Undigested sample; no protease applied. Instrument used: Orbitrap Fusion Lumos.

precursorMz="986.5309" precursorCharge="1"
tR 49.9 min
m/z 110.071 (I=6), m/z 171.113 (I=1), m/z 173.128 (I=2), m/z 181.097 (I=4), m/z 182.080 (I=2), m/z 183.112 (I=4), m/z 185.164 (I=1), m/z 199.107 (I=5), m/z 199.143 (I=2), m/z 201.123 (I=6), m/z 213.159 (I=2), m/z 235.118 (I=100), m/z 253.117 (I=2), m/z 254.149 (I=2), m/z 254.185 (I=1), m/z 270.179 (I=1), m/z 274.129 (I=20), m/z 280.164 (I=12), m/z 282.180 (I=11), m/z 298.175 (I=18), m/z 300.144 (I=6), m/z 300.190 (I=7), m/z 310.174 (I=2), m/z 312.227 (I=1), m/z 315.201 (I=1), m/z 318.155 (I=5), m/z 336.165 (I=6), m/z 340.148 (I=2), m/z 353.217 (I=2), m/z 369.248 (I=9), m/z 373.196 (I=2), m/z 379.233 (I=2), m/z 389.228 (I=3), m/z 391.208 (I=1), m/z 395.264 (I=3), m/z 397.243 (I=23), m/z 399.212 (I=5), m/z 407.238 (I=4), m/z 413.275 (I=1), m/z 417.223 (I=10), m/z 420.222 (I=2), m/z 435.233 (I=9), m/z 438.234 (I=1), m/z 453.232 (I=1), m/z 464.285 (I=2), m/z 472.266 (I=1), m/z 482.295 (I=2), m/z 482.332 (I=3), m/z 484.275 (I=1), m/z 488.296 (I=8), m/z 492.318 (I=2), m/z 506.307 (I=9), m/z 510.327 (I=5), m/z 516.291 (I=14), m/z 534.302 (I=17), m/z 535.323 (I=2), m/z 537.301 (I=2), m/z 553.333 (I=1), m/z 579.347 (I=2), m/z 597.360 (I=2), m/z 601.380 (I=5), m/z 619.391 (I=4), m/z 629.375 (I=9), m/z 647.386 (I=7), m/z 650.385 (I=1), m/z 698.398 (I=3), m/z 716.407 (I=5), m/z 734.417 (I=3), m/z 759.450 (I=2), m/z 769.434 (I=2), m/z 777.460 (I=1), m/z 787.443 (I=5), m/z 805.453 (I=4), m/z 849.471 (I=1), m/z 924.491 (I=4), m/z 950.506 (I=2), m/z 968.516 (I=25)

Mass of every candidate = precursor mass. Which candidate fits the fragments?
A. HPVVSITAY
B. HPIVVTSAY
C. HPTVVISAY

C, i.e. HPTVVISAY. The b and y ions that match come to 6 for A, 8 for B and 12 for C.

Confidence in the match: secure
Peak annotations: {"y_1": 182.080, "y_2": 253.117, "y_3": 340.148, "y_4": 453.232, "y_8": 849.471, "b_2": 235.118, "b_3": 336.165, "b_4": 435.233, "b_5": 534.302, "b_6": 647.386, "b_7": 734.417, "b_8": 805.453, "b_4-H2O": 417.223, "b_5-H2O": 516.291, "b_6-H2O": 629.375, "b_7-H2O": 716.407, "b_8-H2O": 787.443, "a_4": 407.238, "a_5": 506.307, "a_6": 619.391, "a_8": 777.460, "precursor-H2O": 968.516, "PT-CO internal": 171.113, "TV-CO internal": 173.128, "PT-H2O internal": 181.097, "TV-H2O internal": 183.112, "VI-CO internal": 185.164, "PT internal": 199.107, "VV internal": 199.143, "TV internal": 201.123, "VI internal": 213.159, "PTV-H2O internal": 280.164, "TVV-H2O internal": 282.180, "PTV internal": 298.175, "TVV internal": 300.190, "VVI internal": 312.227, "PTVV internal": 397.243, "TVVI internal": 413.275, "PTVVI internal": 510.327, "PTVVIS internal": 597.360, "immonium H": 110.071}